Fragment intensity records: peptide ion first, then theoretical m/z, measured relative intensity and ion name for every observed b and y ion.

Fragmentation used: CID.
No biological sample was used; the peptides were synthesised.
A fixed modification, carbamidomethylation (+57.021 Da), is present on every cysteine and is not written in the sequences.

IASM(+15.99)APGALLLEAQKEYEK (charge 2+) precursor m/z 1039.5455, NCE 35
439.219	17	y3
490.233	13	b5
568.261	17	y4
569.293	9	y9++
625.835	9	y10++
644.307	9	b7
696.356	17	y5
715.344	13	b8
717.896	9	y12++
746.406	9	y13++
794.933	26	y14++
820.440	22	b16++
824.415	52	y6
828.428	17	b9
895.452	61	y7
901.971	4	b17++
903.969	13	y16++
941.512	13	b10
947.485	70	y17++
966.493	13	b18++
983.004	13	y18++
1024.495	35	y8
1054.597	9	b11
1137.579	39	y9
1183.639	30	b12
1250.663	35	y10
1254.676	30	b13
1363.747	26	y11
1382.735	9	b14
1434.784	9	y12
1491.805	13	y13
1588.858	100	y14
1639.872	17	b16
1659.895	13	y15

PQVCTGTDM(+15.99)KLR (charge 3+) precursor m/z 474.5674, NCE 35
175.119	4	y1
226.119	22	b2
282.170	38	y4++
288.203	9	y2
325.187	9	b3
339.684	4	y5++
390.208	4	y6++
416.298	7	y3
418.718	4	y7++
469.242	100	y8++
485.218	2	b4
549.258	22	y9++
563.333	7	y4
567.750	4	b10++
598.792	82	y10++
624.292	4	b11++
662.821	29	y11++
678.360	7	y5
836.429	2	y7
859.361	13	b8
937.477	2	y8

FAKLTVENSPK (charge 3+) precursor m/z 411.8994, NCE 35
147.113	3	y1
219.113	14	b2
223.124	1	y4++
244.166	9	y2
281.173	12	b5++
287.645	5	y5++
330.708	13	b6++
331.198	14	y3
337.179	17	y6++
347.208	3	b3
387.703	6	y7++
395.229	18	b7++
444.245	3	y8++
445.241	43	y4
452.250	4	b8++
460.292	5	b4
495.766	8	b9++
508.293	63	y9++
543.811	70	y10++
544.293	62	b10++
561.340	59	b5
574.283	100	y5
660.408	15	b6
673.352	14	y6
774.399	2	y7
789.451	1	b7
887.483	3	y8

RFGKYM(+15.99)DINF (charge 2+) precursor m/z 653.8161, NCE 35
280.129	15	y2
304.177	2	b2
361.198	5	b3
393.213	5	y3
400.200	12	b6++
457.713	15	b7++
473.721	2	y7++
489.293	37	b4
502.231	15	y8++
508.240	2	y4
514.255	37	b8++
571.277	100	b9++
799.392	15	b6
914.419	22	b7
1027.503	29	b8

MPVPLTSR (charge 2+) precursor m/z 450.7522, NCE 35
229.101	5	b2
287.171	8	y5++
328.169	72	b3
336.706	18	y6++
385.232	22	y7++
476.283	2	y4
573.336	100	y5
672.404	17	y6
769.457	24	y7

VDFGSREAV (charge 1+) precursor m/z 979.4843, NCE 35
662.326	2	b6
765.389	100	y7
791.368	2	b7
862.405	4	b8
880.416	7	y8

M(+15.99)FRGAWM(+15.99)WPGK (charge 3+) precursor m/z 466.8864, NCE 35
204.134	1	y2
244.137	1	y4++
290.139	2	b5++
301.187	7	y3
317.655	3	y5++
383.179	7	b6++
410.694	5	y6++
446.213	100	y7++
456.696	17	b7++
487.266	14	y4
549.736	4	b8++
552.774	4	y9++
579.271	5	b5
598.262	2	b9++
626.308	5	y10++
634.302	9	y5
765.350	2	b6
820.381	2	y6
912.385	2	b7